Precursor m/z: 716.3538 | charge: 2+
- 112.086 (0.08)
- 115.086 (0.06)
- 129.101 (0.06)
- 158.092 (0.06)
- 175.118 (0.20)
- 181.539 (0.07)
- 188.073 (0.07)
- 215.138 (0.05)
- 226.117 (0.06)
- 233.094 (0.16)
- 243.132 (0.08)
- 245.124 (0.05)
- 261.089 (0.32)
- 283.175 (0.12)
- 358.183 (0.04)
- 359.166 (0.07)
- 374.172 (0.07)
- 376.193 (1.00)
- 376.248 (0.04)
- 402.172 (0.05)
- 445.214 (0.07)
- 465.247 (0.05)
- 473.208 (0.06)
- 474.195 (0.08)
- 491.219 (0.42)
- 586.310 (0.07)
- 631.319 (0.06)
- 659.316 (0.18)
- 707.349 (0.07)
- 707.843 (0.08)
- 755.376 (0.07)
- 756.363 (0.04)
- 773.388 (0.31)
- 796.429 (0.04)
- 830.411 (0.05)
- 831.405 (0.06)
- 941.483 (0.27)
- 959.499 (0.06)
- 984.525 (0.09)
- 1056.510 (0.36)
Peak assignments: Imm-R-NH3 (112.09); y1-NH3 (158.09); y1 (175.12); EL-CO internal (215.14); a2 (233.09); EL internal (243.13); y2-NH3 (245.12); b2 (261.09); PGK internal (283.18); y4-H2O (358.18); y4-NH3 (359.17); b3 (374.17); y4 (376.19); y9 2+ (465.25); y5-H2O (473.21); y5-NH3 (474.20); y5 (491.22); y11 2+ (586.31); a5 (631.32); b5 (659.32); p-H2O 2+ (707.35); p-NH3 2+ (707.84); y8-H2O (755.38); b6 (756.36); y8 (773.39); b8 (941.48); b9 (1056.51)
Matches: {"MELERPGKDGGSR": "99%"}
Molecular formula: C57H98N20O21S | Calculated mass: 1430.6936 Da

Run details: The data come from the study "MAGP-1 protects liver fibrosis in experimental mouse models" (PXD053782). The specimen is from Mus musculus. The sample: material: liver extracellular matrix scaffold; genotype: wild type (Mfap2+/+ littermate); treatment: carbon tetrachloride (CCl4) injection; time: 8 weeks of CCl4; extract: decellularized insoluble matrix, in-solution digest. Digest: trypsin. MS instrument: LTQ Orbitrap Elite | fragmentation: HCD.